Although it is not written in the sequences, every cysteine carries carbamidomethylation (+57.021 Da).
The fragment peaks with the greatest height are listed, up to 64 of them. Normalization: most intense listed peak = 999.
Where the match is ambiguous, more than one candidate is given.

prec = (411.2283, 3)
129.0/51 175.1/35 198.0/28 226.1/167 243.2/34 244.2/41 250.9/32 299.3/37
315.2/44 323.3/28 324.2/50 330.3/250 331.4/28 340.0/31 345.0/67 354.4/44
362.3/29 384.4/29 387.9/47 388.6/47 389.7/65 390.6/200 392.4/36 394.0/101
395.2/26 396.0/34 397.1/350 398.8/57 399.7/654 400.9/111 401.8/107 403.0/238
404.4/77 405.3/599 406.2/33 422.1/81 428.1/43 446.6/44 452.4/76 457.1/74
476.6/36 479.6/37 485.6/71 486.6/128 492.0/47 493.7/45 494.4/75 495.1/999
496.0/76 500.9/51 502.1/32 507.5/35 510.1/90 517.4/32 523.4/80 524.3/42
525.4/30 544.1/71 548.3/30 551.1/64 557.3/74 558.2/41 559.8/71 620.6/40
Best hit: RGGRTM[Oxidation]AITPR
Est. probability: 0.85
Other possibilities: none of these - 0.15
PTMs: oxidation on M6
Molecular formula: C49H90N20O15S
Bonds covered: 4 of 10
From protein: Cytoplasmic dynein 1 heavy chain 1 (Dync1h1, Q9JHU4)
Protein positions: 3162-3172
Precursor neutral mass: 1230.663 Da
Stretches of unproven order: R1-G2, G3-R4, T5-M6, A7-P10
Fragment matches: [(175.1, "y1"), (226.1, "b6(3+)"), (403.0, "y7(2+)"), (405.3, "p-H2O(3+)"), (510.1, "y9(2+)"), (557.3, "y5")]

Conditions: Organism of origin: Mus musculus. Spectra were acquired on LTQ Orbitrap Elite. MS2 resolution: low (0.5 m/z tolerance).